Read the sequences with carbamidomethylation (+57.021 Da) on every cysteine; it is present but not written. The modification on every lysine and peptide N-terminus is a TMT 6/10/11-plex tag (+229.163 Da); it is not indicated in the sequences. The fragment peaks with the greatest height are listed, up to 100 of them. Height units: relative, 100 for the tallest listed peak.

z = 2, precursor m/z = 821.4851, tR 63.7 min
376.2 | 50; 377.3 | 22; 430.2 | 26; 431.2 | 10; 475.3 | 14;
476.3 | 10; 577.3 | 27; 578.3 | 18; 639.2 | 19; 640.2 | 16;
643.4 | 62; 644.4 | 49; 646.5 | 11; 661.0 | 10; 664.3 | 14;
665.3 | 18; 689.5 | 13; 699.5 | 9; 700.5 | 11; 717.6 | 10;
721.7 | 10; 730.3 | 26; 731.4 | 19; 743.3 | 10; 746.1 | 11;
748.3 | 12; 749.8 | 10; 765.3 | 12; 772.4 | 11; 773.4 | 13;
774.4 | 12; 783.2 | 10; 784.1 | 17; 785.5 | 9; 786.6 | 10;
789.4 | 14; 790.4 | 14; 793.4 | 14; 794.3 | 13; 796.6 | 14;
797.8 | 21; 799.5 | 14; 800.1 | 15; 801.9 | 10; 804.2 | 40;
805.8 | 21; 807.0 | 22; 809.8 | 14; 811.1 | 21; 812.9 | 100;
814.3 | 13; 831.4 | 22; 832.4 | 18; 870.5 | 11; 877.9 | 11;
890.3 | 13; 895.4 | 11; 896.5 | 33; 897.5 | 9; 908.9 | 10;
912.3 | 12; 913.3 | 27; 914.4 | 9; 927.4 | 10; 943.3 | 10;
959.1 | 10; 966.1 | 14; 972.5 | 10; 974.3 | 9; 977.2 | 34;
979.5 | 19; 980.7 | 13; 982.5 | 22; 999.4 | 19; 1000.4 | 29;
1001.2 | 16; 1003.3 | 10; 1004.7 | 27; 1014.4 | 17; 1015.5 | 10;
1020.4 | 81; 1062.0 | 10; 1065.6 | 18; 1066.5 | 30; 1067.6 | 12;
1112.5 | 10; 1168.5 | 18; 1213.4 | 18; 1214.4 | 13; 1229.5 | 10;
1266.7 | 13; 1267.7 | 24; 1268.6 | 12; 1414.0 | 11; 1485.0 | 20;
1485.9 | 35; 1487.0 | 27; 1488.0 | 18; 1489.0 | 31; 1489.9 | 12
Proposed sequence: SLFSFTSPAVK
Conf.: almost certain
Chemical formula: C72[13C]8H126N14[15N]2O20 | Calculated monoisotopic mass: 1640.9543 Da | Precursor mass error: +0.8 ppm | Bond coverage: 8 of 10 | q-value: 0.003 | Specificity: one end was not made by the enzyme | Stretches of unproven order: S1-L2, P8-A9
Identified fragments:
376.2 → y1
475.3 → y2
643.4 → y4
730.3 → y5
831.4 → y6
1065.6 → y8
430.2 → b2
577.3 → b3
664.3 → b4
999.4 → b7
1266.7 → b10
793.4 → b5-H2O
812.9 → parent-H2O(2+)
431.2 → b2 13C

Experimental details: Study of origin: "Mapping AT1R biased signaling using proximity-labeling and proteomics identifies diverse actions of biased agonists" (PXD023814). Material from Homo sapiens was analysed. Recorded for this sample: material: cells (streptavidin-enriched proximity-labeled proteins); genotype: doxycycline-inducible AT1R-APEX overexpression; extract: biotin-streptavidin enrichment; method: TMT multiplexed labeling, Orbitrap. The enzyme used for digestion was trypsin. Frag. method: CID. MS2 resolution: low (0.5 m/z tolerance).